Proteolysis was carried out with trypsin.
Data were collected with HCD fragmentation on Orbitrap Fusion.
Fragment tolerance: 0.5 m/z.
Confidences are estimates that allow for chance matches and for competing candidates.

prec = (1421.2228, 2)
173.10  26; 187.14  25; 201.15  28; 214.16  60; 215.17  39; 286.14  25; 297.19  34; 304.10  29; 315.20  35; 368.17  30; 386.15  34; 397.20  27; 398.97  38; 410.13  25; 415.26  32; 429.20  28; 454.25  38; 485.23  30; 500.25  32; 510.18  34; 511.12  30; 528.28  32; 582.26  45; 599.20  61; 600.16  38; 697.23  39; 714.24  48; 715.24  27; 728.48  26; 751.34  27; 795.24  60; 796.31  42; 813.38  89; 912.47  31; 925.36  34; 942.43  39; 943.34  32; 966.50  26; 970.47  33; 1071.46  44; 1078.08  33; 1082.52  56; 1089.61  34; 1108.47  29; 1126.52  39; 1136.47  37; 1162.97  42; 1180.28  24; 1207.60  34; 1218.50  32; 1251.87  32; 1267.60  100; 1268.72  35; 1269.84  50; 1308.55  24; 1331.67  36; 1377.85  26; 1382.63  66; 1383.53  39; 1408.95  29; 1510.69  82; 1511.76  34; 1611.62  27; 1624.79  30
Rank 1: not identified
Observed mass: 2840.431 Da